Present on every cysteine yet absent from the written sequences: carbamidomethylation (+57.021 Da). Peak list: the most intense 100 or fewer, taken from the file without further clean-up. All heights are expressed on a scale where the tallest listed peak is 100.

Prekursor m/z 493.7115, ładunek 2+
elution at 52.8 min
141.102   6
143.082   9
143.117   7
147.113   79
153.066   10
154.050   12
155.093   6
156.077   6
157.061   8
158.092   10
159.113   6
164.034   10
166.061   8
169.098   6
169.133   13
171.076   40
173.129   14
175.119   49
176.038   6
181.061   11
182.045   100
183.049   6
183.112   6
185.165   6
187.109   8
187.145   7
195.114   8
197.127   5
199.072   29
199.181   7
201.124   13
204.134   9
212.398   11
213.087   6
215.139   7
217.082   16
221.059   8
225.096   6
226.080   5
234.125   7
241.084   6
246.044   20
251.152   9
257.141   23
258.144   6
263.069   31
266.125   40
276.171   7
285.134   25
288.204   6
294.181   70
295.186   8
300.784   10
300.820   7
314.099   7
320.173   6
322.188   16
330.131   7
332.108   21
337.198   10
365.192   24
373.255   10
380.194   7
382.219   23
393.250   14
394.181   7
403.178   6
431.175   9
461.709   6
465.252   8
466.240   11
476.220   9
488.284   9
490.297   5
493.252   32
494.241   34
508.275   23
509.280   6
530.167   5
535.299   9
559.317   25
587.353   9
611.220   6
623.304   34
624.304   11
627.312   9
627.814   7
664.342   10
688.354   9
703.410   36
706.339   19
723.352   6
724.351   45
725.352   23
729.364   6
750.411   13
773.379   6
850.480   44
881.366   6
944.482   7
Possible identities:
1. DM[+15.9949]TDDVFK 99%
Intensity explained: 30%
Bonds covered: 6 of 7
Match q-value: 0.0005
Protein: Formimidoyltransferase-cyclodeaminase (Ftcd, O88618)
Order not shown by the fragments: D1-M2
Matched peaks:
* 147.113 = y(1)
* 294.181 = y(2)
* 393.250 = y(3)
* 508.275 = y(4)
* 623.304 = y(5)
* 724.351 = y(6)
* 263.069 = b(2)
* 276.171 = y(2)-H2O
* 706.339 = y(6)-H2O
* 199.072 = b(2)-CH4SO
* 461.709 = precursor-CH4SO++
* 314.099 = internal TDD-H2O
* 330.131 = internal DDV
* 332.108 = internal TDD
* 431.175 = internal TDDV
* 295.186 = y(2) isotope
* 509.280 = y(4) isotope
* 624.304 = y(5) isotope
* 725.352 = y(6) isotope
Another precursor seems to contribute: KPPPDGHYVDVVR, 3+, precursor 493.60. Ions: y(1) 175.119, y(3) 373.255, y(4) 488.284, y(5) 587.353, b(7) 729.364, y(6) 750.411

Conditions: Sample: Rattus norvegicus. Recorded for this sample: strain: Sprague-Dawley; material: liver; treatment: disulfiram; dose: 100 mg/kg body weight; medium: standard diet; time: 12 weeks. Protease: trypsin. The measurements used Q Exactive as the mass spectrometer and HCD for fragmentation.